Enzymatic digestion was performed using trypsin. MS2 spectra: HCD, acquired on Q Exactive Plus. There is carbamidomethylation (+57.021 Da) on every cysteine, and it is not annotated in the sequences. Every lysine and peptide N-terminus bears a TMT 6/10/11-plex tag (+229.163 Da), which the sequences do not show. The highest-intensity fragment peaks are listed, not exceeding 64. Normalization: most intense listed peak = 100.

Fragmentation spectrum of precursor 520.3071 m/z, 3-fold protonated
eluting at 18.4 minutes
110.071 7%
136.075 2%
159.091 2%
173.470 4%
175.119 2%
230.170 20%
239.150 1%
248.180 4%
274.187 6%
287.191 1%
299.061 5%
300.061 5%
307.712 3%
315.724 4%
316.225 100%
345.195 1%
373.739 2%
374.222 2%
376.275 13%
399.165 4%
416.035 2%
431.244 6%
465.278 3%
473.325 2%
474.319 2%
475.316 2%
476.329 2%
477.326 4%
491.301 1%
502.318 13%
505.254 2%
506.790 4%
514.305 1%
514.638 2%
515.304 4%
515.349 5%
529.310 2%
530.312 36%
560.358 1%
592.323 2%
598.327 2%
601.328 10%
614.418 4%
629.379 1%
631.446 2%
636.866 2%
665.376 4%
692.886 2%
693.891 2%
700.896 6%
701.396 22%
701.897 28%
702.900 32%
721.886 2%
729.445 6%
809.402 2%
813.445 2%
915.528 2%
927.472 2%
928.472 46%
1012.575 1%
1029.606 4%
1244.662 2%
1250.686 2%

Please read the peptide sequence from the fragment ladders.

The precursor m/z of 520.3071 at charge 3+ translates to a neutral mass of 1557.899 Da.

Series: y; read from: C-terminus; start: water plus a proton (19.018):
y1 376.275: +357.257 = K(+229.16)
y3 631.446: +255.171 = a gap (could be R + V, in either order)
y? 1029.606: +398.160 = a stretch that the mass alone does not identify
Delta mass, final y ion to intact peptide (MH+): 529.30 = a gap (could be H + Y, or N + W, after taking off the terminal +229.16, in either order)

b fragments, read from the N-terminus, starting with one proton (1.007):
b1 287.191: +286.184 = G with the terminal +229.16
b2 374.222: +87.031 = S
b3 431.244: +57.022 = G
b4 530.312: +99.068 = V
b6 813.445: +283.133 = a gap (could be P + W, in either order)
b7 928.472: +115.027 = D
The whole peptide (MH+ - H2O) lies 612.42 above the last b ion, matching a stretch that the mass alone does not identify

Reading, N- to C-terminus: GSGV(283.133 Da)D(255.171 Da)K (unresolved stretches are given as masses).

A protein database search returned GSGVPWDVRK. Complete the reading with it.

283.133 Da is PW, whose residues add up to 283.132.
255.171 Da is VR, whose residues add up to 255.170.
Calculated mass 1557.903 Da; observed 1557.899 Da.

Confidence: 0.99
Assignments: 159.09 imm(W), 230.17 tag ion, 287.19 b1, 307.71 y3-NH3²⁺, 316.23 y3²⁺, 373.74 y4²⁺, 374.22 b2, 376.28 y1, 399.17 PWD internal, 431.24 b3, 502.32 a4, 506.79 y6-NH3²⁺, 514.31 prec-H2O³⁺, 514.64 prec-H2O³⁺ M+1, 515.30 y6²⁺, 515.35 y2-NH3, 530.31 b4, 592.32 b9²⁺, 614.42 y3-NH3, 631.45 y3, 636.87 y9²⁺, 729.45 y4-NH3, 813.45 b6, 915.53 y5-NH3, 928.47 b7, 1012.58 y6-NH3, 1029.61 y6